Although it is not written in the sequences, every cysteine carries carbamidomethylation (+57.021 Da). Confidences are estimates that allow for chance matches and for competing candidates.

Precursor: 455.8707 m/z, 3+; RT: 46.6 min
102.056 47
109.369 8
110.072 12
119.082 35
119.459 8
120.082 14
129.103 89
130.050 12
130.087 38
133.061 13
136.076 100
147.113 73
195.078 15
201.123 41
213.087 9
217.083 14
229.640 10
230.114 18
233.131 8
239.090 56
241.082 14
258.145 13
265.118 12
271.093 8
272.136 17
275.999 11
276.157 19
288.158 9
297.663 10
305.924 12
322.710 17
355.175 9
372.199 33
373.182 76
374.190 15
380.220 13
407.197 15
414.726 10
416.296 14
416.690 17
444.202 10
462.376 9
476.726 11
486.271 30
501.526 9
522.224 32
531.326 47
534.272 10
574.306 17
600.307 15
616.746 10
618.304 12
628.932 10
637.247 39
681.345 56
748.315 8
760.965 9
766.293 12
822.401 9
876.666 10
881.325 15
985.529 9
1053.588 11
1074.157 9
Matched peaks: 147.113 -> y1, 276.157 -> y2, 407.197 -> y3, 522.224 -> y4, 637.247 -> y5, 766.293 -> y6, 272.136 -> b2, 373.182 -> b3, 486.271 -> b4, 600.307 -> b5, 129.103 -> y1-H2O, 130.087 -> y1-NH3, 258.145 -> y2-H2O, 355.175 -> b3-H2O, 102.056 -> E immonium
First choice: RN[Deamidated]TLNEDDMEK
Match probability: 0.98
Elemental formula: C53H88N16O24S
Theoretical neutral mass: 1364.5878 Da
Protein match: HEAT repeat-containing protein 5B (HEATR5B, Q9P2D3)
Protein positions: 1680-1690
Species: Homo sapiens
Precursor neutral mass: 1364.590 Da
Residues the ladder does not order: R1-N2

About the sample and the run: Source species: Homo sapiens. Conditions of this sample: material: colorectal tissue, microdissected cells (FFPE); clinical group: adenoma. Digestion was done with trypsin. For these spectra the fragmentation method was HCD.